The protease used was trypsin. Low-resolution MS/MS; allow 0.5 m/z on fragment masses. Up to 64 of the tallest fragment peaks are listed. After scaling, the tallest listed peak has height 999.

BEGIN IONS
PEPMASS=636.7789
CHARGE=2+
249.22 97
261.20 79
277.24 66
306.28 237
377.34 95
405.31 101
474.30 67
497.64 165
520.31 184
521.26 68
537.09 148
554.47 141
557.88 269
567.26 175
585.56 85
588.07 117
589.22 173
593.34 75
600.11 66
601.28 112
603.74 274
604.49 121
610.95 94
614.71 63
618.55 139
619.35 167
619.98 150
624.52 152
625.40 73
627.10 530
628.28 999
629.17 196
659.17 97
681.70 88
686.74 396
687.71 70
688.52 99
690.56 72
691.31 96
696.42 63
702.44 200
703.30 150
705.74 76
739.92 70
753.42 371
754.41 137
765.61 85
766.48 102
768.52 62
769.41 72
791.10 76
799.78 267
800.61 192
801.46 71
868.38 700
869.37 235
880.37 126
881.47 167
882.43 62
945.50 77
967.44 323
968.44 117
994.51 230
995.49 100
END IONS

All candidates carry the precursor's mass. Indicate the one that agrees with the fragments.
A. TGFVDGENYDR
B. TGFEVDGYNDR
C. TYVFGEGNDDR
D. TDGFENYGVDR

Option A, TGFVDGENYDR.

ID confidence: 0.99
Matched peaks: 567.26 y4, 696.42 y5, 753.42 y6, 868.38 y7, 967.44 y8, 557.88 y9^2+, 306.28 b3, 405.31 b4, 520.31 b5, 377.34 y6^2+ or a4, 521.26 b5 M+1, 754.41 y6 M+1, 869.37 y7 M+1, 968.44 y8 M+1